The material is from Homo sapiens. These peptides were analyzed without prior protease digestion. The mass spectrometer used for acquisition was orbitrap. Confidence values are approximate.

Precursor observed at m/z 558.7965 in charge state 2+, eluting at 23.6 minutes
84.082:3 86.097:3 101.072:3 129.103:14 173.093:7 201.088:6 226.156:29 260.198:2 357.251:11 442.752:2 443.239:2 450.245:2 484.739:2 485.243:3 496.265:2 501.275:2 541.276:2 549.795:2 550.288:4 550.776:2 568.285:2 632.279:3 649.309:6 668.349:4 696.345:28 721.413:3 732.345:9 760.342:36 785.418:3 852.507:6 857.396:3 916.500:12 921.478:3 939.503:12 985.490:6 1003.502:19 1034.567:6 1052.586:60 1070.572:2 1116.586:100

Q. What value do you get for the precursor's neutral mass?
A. With 1.00728 as the proton mass, (m/z − 1.00728) × 2 = 1115.578 Da.

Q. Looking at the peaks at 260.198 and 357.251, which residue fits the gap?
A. Delta = 97.053; match: proline (P) (residue mass 97.053).

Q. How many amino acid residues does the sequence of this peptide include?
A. 9 residues.

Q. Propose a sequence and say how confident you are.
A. AEQRM[Oxidation]QPKI
Assignment confidence: 0.99

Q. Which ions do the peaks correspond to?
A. 84.082 -> K-17 immonium, 86.097 -> L/I immonium, 101.072 -> Q immonium, 173.093 -> a2, 201.088 -> b2, 260.198 -> y2, 357.251 -> y3, 450.245 -> y7-17(2+), 484.739 -> b8-17(2+), 485.243 -> b4, 549.795 -> p-18(2+), 550.288 -> p-17(2+), 568.285 -> b5-64, 632.279 -> b5, 696.345 -> b6-64, 732.345 -> a6, 760.342 -> b6, 852.507 -> y7-64, 857.396 -> b7, 916.500 -> y7, 985.490 -> b8, 1116.586 -> p